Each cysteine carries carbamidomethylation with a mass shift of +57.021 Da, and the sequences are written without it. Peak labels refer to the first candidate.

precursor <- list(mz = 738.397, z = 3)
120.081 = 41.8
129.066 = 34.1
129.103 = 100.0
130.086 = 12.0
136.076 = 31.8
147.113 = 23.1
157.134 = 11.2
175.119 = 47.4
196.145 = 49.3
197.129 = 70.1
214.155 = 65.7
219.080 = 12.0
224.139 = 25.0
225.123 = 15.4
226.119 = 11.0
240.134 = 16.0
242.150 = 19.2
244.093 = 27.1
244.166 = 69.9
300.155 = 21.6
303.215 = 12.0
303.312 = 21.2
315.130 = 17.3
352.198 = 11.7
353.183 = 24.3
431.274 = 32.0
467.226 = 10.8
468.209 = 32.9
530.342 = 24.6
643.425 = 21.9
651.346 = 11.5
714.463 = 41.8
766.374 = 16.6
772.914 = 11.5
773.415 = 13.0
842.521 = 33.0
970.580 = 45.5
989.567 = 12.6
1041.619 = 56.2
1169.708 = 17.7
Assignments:
mz,ion
175.119,y1
303.215,y2
431.274,y3
530.342,y4
643.425,y5
714.463,y6
842.521,y7
970.580,y8
1041.619,y9
1169.708,y10
772.914,y13^2+
242.150,b2
224.139,b2-H2O
225.123,b2-NH3
352.198,b3-H2O
353.183,b3-NH3
467.226,b4-H2O
468.209,b4-NH3
651.346,b6-H2O
766.374,b7-H2O
214.155,a2
244.093,internal QD
300.155,internal DAI
315.130,internal QDA
773.415,y13^2+ isotope
Top hit: QIQDAIDMEKAQQALVQKR
Estimated probability: 0.99
Mods: none
Calculated mass: 2212.1634 Da
Matched intensity: 56%
Source protein: ATP synthase peripheral stalk subunit b, mitochondrial (Atp5pb, Q9CQQ7)
Residues: 145-163

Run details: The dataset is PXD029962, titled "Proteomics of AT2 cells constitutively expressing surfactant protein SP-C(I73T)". The sample derives from Mus musculus. The proteins underwent trypsin digestion. Spectra were recorded on Q Exactive HF using HCD fragmentation.